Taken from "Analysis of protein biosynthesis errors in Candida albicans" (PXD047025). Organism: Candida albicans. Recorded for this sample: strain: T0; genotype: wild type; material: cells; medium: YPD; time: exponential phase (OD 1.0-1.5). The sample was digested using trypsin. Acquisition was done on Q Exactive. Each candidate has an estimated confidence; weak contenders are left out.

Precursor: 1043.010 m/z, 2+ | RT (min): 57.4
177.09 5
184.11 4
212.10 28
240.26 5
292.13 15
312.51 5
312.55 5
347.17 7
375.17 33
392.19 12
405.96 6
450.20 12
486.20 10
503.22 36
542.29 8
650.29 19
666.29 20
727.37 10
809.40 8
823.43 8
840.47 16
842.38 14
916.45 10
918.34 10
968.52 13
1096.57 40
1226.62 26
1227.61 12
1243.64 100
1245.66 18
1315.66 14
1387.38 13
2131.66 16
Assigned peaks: [(177.09, "y2"), (842.38, "y7"), (542.29, "b5"), (727.37, "b7"), (840.47, "b8"), (968.52, "b9"), (1096.57, "b10"), (1243.64, "b11"), (809.40, "b14^2+"), (450.20, "y4-H2O"), (823.43, "b8-NH3"), (1226.62, "b11-NH3"), (184.11, "int(PN-CO)"), (212.10, "int(PN)"), (292.13, "int(YQ)"), (375.17, "int(PNY)"), (503.22, "int(PNYQ)"), (666.29, "int(PNYQY)")]
Top candidate: KGNLEANLQQFPNYQYSA (0.90)
Modified residues: none
Elemental formula: C93H137N25O30
Theoretical neutral mass: 2083.9963 Da
Source protein: Large ribosomal subunit protein uL16 (RPL10, Q5AIB8)
Location: 203-220
Stretches of unproven order: K1-E5, A6-N7, P12-Y14, Q15-Y16, S17-A18